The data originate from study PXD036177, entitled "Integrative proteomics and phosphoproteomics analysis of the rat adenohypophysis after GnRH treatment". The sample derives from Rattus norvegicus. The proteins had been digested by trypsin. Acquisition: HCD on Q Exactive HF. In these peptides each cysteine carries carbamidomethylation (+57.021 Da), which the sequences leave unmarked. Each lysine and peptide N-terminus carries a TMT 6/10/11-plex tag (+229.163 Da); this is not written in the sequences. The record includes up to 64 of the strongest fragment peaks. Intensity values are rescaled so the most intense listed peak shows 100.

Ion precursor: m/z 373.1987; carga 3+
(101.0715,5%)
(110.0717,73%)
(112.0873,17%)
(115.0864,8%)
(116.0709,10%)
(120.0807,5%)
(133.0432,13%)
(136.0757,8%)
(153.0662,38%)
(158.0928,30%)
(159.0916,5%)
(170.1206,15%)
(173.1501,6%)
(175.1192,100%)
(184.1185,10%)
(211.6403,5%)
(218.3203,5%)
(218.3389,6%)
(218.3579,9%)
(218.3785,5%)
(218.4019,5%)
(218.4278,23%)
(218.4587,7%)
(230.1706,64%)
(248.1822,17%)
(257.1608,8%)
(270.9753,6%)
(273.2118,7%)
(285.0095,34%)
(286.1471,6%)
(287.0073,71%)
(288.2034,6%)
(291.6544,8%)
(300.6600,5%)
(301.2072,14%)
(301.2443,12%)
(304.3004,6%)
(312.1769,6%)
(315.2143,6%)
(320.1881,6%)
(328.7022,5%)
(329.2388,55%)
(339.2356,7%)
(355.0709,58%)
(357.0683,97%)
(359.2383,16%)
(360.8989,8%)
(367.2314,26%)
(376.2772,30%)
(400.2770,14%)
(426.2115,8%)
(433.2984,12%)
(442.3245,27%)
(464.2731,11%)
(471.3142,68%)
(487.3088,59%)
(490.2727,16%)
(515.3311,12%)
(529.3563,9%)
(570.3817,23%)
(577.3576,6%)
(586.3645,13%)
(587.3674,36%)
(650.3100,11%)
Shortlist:
  HTCMALR (secure, 99%)
Modified residues: only the fixed ones
Molecular formula: C43[13C]4H81N14[15N]O12S2
Precursor mass error: +0.7 ppm
Cleavages seen: 6 of 6
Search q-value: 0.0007
Precursor neutral mass: 1116.574 Da
Residues the ladder does not order: none
Matched peaks: y1 (175.1192), y2 (288.2034), y3 (359.2383), y4 (490.2727), y5 (650.3100), b1 (367.2314), b1++ (184.1185), y1-NH3 (158.0928), a1 (339.2356), imm. H (110.0717), imm. R-NH3 (112.0873), imm. C(cam) (133.0432), cleaved tag (230.1706)